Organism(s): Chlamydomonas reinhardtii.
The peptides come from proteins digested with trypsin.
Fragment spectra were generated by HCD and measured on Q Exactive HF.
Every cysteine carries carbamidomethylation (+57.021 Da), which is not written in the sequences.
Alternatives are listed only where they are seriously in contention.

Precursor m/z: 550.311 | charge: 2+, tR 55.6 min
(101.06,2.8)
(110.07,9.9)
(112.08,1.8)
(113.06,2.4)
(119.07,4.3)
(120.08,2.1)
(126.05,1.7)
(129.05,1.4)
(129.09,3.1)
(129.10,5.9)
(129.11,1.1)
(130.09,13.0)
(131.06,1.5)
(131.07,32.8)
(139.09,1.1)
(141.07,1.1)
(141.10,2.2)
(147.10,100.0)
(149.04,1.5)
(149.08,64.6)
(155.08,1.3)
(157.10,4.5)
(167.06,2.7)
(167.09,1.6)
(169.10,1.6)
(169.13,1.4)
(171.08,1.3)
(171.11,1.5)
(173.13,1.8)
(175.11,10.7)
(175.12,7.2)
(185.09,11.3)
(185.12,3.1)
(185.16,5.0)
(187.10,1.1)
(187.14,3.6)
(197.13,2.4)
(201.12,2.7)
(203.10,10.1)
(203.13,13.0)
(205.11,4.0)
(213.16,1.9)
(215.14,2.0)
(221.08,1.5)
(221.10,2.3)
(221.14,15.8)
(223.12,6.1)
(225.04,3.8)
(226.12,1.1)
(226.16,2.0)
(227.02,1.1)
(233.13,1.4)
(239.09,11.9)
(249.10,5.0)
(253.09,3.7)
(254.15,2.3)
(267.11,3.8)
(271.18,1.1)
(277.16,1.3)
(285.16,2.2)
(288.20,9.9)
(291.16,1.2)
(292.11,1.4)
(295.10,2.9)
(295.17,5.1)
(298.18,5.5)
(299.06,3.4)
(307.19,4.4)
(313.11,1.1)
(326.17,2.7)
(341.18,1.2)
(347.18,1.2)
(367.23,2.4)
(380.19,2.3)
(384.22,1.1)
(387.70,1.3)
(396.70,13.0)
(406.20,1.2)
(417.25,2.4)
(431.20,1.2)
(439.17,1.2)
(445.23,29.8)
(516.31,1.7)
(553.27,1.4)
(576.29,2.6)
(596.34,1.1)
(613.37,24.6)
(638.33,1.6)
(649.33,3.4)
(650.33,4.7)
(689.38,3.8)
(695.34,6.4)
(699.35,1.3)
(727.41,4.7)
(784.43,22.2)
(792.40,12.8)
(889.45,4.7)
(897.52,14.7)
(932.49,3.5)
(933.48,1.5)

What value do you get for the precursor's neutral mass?
1098.607 Da, from (m/z − 1.00728) × 2.

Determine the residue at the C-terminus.
R = arginine.

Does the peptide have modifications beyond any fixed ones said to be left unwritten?
Nope.

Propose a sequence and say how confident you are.
TTLGNPVEIR (0.99)

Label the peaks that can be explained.
175.11 = a2; 175.12 = y1; 185.09 = b2-H2O; 203.10 = b2; 271.18 = y2-NH3; 285.16 = internal LGN; 288.20 = y2; 298.18 = b3-H2O; 307.19 = y5(2+); 326.17 = internal PVE; 417.25 = y3; 516.31 = y4; 596.34 = y5-NH3; 613.37 = y5; 727.41 = y6; 784.43 = y7; 897.52 = y8

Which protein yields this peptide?
AAA+ ATPase domain-containing protein (CHLRE_14g627576v5, A0A2K3CYE9), residues 3090 to 3099.

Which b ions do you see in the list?
b2.

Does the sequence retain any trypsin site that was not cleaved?
The peptide contains none.